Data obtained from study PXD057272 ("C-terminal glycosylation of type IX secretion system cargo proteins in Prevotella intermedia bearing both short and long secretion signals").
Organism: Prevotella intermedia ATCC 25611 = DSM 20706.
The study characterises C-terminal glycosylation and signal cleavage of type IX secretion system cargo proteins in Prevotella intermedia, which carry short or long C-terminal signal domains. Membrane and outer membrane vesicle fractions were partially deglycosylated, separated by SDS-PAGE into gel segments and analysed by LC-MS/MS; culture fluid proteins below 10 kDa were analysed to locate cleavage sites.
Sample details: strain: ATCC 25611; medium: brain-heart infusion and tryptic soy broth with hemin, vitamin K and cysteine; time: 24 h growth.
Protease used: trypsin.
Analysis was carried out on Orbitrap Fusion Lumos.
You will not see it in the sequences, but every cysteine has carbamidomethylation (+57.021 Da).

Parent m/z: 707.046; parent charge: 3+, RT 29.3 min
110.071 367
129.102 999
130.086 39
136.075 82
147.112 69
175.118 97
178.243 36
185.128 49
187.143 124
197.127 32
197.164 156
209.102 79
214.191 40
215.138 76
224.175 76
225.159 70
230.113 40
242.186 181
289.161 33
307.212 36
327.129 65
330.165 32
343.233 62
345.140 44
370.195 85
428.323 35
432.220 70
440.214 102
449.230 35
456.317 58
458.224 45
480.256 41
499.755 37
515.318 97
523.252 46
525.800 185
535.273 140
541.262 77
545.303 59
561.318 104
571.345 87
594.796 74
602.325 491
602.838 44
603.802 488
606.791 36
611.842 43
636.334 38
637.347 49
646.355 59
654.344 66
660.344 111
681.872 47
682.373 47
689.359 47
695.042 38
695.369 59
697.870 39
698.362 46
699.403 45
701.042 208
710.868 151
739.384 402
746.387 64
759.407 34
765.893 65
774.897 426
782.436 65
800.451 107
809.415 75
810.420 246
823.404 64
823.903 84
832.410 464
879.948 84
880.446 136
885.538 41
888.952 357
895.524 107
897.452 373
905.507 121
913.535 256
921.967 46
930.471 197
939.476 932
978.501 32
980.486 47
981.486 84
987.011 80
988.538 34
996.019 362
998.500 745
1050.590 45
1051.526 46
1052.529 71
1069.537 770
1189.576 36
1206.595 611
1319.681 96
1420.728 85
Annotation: 939.476 (y18^2), 1069.537 (y10), 998.500 (y9), 1206.595 (y11), 602.325 (y5), 603.802 (y11^2), 832.410 (y16^2), 774.897 (y15^2), 739.384 (y6), 897.452 (y8), 110.071 (H immonium), 996.019 (y19^2), 888.952 (y17^2), 913.535 (b9), 810.420 (y7), 701.042 (precursor-H2O^3), 930.471 (y18-H2O^2), 525.800 (b10^2), 242.186 (b2), 710.868 (y13^2), 535.273 (y10^2), 880.446 (y17-NH3^2), 187.143 (internal LT-CO), 660.344 (y12^2), 800.451 (b8), 895.524 (b9-H2O), 561.318 (b11^2), 175.118 (y1), 1319.681 (y12), 571.345 (b5), 1420.728 (y13), 370.195 (y6^2), 823.903 (y16-NH3^2), 879.948 (y17-H2O^2), 987.011 (y19-H2O^2), 209.102 (internal HA), 224.175 (b2-H2O), 215.138 (internal LT), 594.796 (y11-H2O^2), 225.159 (b2-NH3), 432.220 (y3), 765.893 (y15-H2O^2), 782.436 (b8-H2O), 746.387 (y14^2), 823.404 (y16-H2O^2), 343.233 (b3), 545.303 (y4), 646.355 (b13-H2O^2), 456.317 (b4), 682.373 (b7-NH3), 980.486 (y9-H2O), 681.872 (b14-H2O^2), 1051.526 (y10-H2O), 699.403 (b7), 1050.590 (b10), 602.838 (b12-H2O^2), 345.140 (internal DGAT), 611.842 (b12^2), 885.538 (a9), 230.113 (internal GAT), 214.191 (a2), 499.755 (y9^2), 1189.576 (y11-NH3), 449.230 (y8^2), 428.323 (a4), 759.407 (b15^2), 289.161 (y2), 330.165 (internal TLD), 197.127 (internal LT-H2O)
Call: KLTLDGATIHATSAHGLE[Methyl]NR
Estimated confidence: 90%
Could also be: none
Formula: C90H151N29O30; Monoisotopic mass: 2118.1182 Da; Matched intensity: 80%; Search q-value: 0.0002; Measured neutral mass: 2118.116 Da; Order not fixed by the main ion series: none